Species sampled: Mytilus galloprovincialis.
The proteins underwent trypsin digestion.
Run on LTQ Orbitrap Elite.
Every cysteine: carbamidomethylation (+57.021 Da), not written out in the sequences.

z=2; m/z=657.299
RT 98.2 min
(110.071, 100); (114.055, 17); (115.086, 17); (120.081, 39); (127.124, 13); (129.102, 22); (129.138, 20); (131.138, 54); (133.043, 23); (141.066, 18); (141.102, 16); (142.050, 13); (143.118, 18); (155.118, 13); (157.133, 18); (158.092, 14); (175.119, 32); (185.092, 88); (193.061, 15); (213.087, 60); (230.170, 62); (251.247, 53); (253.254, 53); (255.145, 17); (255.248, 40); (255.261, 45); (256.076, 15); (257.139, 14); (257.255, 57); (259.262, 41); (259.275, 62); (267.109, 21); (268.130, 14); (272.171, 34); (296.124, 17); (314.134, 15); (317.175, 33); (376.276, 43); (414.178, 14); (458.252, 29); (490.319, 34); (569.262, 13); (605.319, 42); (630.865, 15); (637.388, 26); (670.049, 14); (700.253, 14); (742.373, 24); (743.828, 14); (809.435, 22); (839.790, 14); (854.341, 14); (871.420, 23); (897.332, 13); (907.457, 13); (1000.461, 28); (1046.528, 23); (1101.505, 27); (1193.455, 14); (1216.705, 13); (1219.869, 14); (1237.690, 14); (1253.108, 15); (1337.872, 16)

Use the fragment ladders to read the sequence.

Precursor (2+) at m/z 657.299: neutral mass 1312.583 Da.

For the y series, read from the C-terminus and start from water plus a proton (19.018):
y1 175.119: +156.101 = R
y2 272.171: +97.052 = P
y3 458.252: +186.081 = W
y4 605.319: +147.067 = F
y5 742.373: +137.054 = H
y6 871.420: +129.047 = E
y7 1000.461: +129.041 = E
y8 1101.505: +101.044 = T
Step from the last y ion to MH+: 212.09 = tentatively D + P, order unknown

The b ions, taken from the N-terminus, build up from a proton (1.007):
b1 142.050: +141.043 = D with the terminal +26.02
b2 213.087: +71.037 = A
b3 314.134: +101.047 = T

The spectrum is assigned to (+26)-DATEEHFWPR, calculated mass 1312.584 Da.

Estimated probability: 85%
Fragment matches: 110.071 imm H | 114.055 a1 | 120.081 imm F | 142.050 b1 | 158.092 y1-NH3 | 175.119 y1 | 185.092 a2 | 213.087 b2 | 255.145 y2-NH3 | 272.171 y2 | 296.124 b3-H2O | 314.134 b3 | 414.178 int EHF | 458.252 y3 | 605.319 y4 | 742.373 y5 | 871.420 y6 | 1000.461 y7 | 1101.505 y8